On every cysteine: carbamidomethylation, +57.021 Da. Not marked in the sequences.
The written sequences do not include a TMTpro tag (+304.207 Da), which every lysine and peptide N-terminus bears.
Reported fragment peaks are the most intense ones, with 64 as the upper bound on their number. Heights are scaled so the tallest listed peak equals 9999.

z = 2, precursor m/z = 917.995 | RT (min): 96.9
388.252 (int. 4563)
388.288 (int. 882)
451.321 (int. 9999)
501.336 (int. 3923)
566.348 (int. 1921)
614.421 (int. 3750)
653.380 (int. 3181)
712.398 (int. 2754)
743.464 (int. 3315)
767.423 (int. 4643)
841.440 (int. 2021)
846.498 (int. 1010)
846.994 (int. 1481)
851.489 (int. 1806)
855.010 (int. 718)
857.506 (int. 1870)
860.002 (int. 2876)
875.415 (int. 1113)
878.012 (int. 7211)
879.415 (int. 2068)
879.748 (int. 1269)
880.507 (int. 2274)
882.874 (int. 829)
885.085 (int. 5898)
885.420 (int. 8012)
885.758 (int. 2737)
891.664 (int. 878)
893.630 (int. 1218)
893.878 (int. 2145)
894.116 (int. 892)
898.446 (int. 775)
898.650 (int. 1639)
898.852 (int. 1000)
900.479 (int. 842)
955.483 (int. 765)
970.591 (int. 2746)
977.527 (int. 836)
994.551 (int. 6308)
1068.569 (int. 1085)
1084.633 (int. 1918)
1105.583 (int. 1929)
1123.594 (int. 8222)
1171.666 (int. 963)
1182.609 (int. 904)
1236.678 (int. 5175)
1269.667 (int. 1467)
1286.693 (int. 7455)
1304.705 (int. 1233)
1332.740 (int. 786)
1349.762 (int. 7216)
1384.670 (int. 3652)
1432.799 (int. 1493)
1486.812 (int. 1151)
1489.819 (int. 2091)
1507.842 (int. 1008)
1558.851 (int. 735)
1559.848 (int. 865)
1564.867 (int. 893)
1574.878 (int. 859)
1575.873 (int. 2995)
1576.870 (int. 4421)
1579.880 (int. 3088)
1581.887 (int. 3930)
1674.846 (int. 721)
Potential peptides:
* T[+79.9663]LIENLNSDK: 99%
Modified residues: phosphorylation on T1
Elemental formula: C64[13C]14H134N15[15N]4O28P
Theoretical neutral mass: 1833.9734 Da
Explained intensity: 53%
Backbone bonds with an ion: 9 of 9
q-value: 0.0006
Protein match: Phosphoethanolamine N-methyltransferase (PMT, Q8IDQ9)
Location: 2-11
Organism: Plasmodium falciparum
Precursor neutral mass: 1833.975 Da
Assignments: 451.321 is y1, 1123.594 is y7, 1286.693 is b9-H3PO4, 1349.762 is y9, 994.551 is y6, 1236.678 is y8, 767.423 is y4, 501.336 is b2-H3PO4, 614.421 is b3-H3PO4, 1384.670 is b9, 743.464 is b4-H3PO4, 653.380 is y3, 712.398 is b3, 970.591 is b6-H3PO4, 880.507 is y5, 841.440 is b4, 1105.583 is y7-H2O, 566.348 is y2, 1084.633 is b7-H3PO4, 857.506 is b5-H3PO4, 1068.569 is b6, 1171.666 is b8-H3PO4, 1182.609 is b7, 977.527 is y6-NH3, 1332.740 is y9-NH3, 955.483 is b5

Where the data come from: The sample was obtained from Plasmodium falciparum 3D7. Proteolysis: trypsin. Fragmentation was carried out by CID, with Orbitrap Eclipse as the instrument.